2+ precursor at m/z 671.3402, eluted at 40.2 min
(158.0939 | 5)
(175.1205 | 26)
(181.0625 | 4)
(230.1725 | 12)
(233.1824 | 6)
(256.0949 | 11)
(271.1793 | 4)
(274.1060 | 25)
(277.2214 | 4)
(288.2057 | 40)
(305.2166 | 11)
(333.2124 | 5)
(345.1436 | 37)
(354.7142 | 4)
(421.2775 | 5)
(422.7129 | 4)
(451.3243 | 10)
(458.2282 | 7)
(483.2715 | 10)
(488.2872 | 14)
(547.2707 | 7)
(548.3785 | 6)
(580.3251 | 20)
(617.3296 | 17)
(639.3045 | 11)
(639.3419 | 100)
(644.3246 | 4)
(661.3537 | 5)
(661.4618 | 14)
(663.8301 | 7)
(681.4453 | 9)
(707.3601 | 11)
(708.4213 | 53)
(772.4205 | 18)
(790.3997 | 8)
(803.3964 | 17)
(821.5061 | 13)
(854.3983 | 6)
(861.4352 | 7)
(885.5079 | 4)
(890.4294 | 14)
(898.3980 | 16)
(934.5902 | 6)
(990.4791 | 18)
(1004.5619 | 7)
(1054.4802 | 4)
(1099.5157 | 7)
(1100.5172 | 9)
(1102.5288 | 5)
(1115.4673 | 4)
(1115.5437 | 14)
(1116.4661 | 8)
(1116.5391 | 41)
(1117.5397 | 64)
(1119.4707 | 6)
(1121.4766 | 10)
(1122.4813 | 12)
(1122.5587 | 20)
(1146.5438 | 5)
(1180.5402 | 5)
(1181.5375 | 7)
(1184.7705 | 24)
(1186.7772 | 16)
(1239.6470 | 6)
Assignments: [(175.1205, "y1"), (288.2057, "y2"), (488.2872, "y4"), (617.3296, "y5"), (803.3964, "y7"), (890.4294, "y8"), (854.3983, "b5"), (1054.4802, "b7"), (158.0939, "y1-NH3"), (271.1793, "y2-NH3"), (661.3537, "b4-CH4SO"), (790.3997, "b5-CH4SO"), (861.4352, "b6-CH4SO"), (990.4791, "b7-CH4SO"), (639.3419, "p-CH4SO²⁺"), (305.2166, "cleaved tag")]
Peptide call: [+304.2071]-M[+15.9949]SGEEAEIR
Confidence: confident
Share of listed intensity explained: 33% | Species: Mus musculus | Residues the ladder does not order: G3-E4, A6-E7

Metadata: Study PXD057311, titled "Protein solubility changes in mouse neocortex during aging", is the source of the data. This sample is of Mus musculus origin. Sample conditions: run type: fraction series; material: neocortex; fraction: basic pH fraction 30. The protease here was trypsin. Data were collected with HCD fragmentation on Orbitrap Exploris 480.